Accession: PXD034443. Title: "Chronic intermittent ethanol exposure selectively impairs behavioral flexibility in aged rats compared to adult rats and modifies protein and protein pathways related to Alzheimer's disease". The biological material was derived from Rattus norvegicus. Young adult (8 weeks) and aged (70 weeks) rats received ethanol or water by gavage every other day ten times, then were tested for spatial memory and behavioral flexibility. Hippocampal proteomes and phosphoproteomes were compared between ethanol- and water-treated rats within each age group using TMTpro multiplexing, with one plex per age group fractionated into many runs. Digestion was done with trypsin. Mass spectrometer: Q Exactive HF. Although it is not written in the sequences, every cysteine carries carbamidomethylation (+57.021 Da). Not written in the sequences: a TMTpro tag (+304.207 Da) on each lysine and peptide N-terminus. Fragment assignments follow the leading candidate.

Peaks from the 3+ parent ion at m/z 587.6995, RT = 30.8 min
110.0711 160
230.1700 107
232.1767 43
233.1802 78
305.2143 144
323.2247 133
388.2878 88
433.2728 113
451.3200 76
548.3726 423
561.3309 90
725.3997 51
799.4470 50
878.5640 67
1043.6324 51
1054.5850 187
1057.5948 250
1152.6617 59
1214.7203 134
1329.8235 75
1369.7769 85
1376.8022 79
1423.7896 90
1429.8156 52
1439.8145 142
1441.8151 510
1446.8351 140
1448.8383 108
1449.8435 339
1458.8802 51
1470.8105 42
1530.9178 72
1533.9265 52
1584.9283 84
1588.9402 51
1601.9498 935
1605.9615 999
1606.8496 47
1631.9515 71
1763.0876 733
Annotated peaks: 305.2143 (intact tag) | 433.2728 (b1) | 451.3200 (y1) | 548.3726 (y2) | 561.3309 (b2)
Interpretation: QQYGKPK
Conf.: 0.90
PTMs: only the fixed ones
Matched intensity: 12%
Organism: Rattus norvegicus
Precursor neutral mass: 1760.077 Da
Order not fixed by the main ion series: Y3-K5